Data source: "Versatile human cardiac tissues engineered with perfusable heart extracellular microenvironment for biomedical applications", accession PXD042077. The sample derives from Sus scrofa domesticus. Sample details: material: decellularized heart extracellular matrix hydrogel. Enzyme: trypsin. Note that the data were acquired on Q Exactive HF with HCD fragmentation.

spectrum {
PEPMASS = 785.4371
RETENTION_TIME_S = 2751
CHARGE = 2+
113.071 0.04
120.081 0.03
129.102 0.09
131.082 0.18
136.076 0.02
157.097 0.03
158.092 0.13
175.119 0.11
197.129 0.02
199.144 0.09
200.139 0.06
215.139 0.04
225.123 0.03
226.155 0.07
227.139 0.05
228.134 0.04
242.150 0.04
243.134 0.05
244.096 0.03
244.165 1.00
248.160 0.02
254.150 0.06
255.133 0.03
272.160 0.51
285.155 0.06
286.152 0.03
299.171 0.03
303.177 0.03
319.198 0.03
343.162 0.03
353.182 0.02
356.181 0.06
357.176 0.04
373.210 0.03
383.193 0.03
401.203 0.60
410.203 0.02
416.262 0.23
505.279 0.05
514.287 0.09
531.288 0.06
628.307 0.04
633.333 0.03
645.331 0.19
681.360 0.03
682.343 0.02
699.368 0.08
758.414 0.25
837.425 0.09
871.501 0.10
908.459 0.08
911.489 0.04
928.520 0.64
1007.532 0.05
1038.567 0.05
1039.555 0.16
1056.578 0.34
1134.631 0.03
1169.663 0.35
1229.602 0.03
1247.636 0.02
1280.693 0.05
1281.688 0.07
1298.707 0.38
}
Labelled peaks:
175.119 y1 +R
303.177 y2 +Q
416.262 y3 +L
531.288 y4 +D
645.331 y5 +N
758.414 y6 +I
871.501 y7 +L
928.520 y8 +G
1056.578 y9 +Q
1169.663 y10 +L
1298.707 y11 +E
272.160 b2 +(+57.02)-TL
401.203 b3 +E
514.287 b4 +L
699.368 b6 +QG
158.092 y1-NH3
286.152 y2-NH3
628.307 y5-NH3
911.489 y8-NH3
1038.567 y9-H2O
1039.555 y9-NH3
1280.693 y11-H2O
1281.688 y11-NH3
254.150 b2-H2O
383.193 b3-H2O
681.360 b6-H2O
682.343 b6-NH3
131.082 a1
244.165 a2
373.210 a3
200.139 int IN-CO
215.139 int LE-CO
225.123 int LE-H2O
228.134 int IN
242.150 int LQ
243.134 int LE
299.171 int LQG
343.162 int IND
357.176 int DLQ
First choice: (+57.02)-TLELQGLINDLQR
Estimated probability: 40%